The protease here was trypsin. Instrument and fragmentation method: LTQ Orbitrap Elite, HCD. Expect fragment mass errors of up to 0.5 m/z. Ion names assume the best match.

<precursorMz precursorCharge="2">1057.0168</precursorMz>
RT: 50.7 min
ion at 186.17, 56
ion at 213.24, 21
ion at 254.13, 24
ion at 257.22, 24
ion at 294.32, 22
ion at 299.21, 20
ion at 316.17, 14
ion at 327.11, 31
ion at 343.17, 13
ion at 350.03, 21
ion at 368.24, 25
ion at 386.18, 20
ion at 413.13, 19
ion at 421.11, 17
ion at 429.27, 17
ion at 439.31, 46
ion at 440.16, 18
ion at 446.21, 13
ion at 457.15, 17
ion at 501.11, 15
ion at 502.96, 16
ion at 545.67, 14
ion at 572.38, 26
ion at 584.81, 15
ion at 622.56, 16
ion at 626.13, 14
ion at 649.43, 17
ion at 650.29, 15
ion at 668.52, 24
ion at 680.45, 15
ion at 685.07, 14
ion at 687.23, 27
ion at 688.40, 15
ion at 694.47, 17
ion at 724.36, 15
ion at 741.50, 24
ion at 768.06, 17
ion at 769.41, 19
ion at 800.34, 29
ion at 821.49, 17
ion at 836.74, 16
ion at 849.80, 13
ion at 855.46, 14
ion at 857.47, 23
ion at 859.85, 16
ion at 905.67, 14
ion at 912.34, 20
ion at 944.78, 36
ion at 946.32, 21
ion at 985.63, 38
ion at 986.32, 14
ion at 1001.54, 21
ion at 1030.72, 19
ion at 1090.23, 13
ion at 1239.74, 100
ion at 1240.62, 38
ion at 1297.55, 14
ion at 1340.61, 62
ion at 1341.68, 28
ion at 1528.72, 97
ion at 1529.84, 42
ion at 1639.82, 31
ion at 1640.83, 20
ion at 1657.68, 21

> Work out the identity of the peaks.
294.32 y2, 572.38 y4, 687.23 y5, 800.34 y6, 1239.74 y10, 1340.61 y11, 1528.72 y13, 186.17 b2, 257.22 b3, 457.15 b5, 1639.82 y14-NH3, 327.11 b4-NH3, 439.31 b5-H2O, 857.47 b9-NH3, 316.17 a4, 429.27 a5, 688.40 y5+i, 1240.62 y10+i, 1341.68 y11+i, 1529.84 y13+i, 1640.83 y14-NH3+i

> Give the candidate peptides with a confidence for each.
{"ANASLQGMTPQTILDYDFK": "confident, 99%"}

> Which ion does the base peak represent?
At m/z 1239.74 the ion is y10, which denotes the last 10 residues (PQTILDYDFK), charge 1+.

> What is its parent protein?
inorganic diphosphatase (Ccel_0248, B8I555, Ruminiclostridium cellulolyticum), residues 422 to 440.